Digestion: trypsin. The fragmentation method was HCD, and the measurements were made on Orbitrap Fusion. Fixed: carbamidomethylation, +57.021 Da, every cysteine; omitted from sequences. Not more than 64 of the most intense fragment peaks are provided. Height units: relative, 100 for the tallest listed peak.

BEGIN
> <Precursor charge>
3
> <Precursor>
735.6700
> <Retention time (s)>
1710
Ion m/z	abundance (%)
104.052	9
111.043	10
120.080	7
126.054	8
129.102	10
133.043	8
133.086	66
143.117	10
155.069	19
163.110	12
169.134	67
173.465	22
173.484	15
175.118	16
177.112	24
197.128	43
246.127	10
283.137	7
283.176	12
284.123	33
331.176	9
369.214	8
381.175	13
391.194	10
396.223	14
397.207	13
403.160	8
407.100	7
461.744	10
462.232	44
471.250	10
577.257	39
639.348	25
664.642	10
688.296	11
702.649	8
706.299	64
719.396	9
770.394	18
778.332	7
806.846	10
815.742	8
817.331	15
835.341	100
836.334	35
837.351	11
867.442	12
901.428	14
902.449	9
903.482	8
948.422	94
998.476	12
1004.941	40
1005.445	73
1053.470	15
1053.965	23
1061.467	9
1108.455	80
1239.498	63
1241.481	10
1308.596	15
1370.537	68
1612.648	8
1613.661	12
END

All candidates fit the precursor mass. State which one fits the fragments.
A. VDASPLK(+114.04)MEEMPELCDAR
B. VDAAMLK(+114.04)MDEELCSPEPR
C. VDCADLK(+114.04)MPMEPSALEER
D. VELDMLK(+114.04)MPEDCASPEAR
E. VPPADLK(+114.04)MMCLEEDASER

E: VPPADLK(+114.04)MMCLEEDASER.

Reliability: 0.99
Annotated peaks: 175.118 y1, 391.194 y3, 462.232 y4, 577.257 y5, 706.299 y6, 835.341 y7, 948.422 y8, 1108.455 y9, 1239.498 y10, 1370.537 y11, 806.846 y12^2, 1004.941 y16^2, 1053.470 y17^2, 702.649 y17^3, 197.128 b2, 688.296 y6-18, 817.331 y7-18, 169.134 a2, 284.123 int. PAD, 381.175 int. PPAD, 397.207 int. PADL, 639.348 int. PADLK(+114.04), 104.052 immonium M, 133.043 immonium C(cam), 1005.445 y16^2 iso1, 1053.965 y17^2 iso1